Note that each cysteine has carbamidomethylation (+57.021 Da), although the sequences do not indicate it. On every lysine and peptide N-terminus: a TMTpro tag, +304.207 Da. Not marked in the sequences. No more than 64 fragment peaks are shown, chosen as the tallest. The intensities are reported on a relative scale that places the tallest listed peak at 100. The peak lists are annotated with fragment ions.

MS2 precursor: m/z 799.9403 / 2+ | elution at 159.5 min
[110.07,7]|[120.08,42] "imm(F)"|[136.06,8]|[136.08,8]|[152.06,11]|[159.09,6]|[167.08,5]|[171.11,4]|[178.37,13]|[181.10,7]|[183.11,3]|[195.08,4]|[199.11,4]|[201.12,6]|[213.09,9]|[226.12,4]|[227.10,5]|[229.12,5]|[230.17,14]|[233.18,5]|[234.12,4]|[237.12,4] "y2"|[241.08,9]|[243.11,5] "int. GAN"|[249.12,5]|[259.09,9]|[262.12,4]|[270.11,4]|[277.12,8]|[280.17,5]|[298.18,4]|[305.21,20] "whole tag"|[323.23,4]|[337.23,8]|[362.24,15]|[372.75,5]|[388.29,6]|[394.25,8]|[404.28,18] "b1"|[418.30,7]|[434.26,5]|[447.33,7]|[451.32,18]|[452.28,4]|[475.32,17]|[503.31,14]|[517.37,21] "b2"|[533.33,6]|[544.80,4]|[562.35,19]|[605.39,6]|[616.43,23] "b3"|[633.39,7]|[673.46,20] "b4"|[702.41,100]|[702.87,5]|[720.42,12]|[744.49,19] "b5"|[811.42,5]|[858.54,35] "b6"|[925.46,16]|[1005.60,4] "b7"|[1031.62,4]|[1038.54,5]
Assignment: VLVGANFEEVAF
Confidence in the match: almost certain, 99%
Formula: C69[13C]7H116N14[15N]2O21
Monoisotopic mass: 1597.8676 Da
Precursor mass error: -1.0 ppm
Share of listed intensity explained: 30%
Cleavages seen: 8 of 11
Protein: Protein disulfide-isomerase (P4hb, P09103)
Location: 373-384
Species: Mus musculus
Neutral mass: 1597.866 Da
Order not shown by the fragments: E8-V10, A11-F12

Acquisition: Sample source (organism): Mus musculus. Sample conditions: material: pancreas tissue; extract: phosphopeptide enrichment (Fe-NTA). The protease used was trypsin. Spectra were recorded on Orbitrap Fusion Lumos using HCD fragmentation.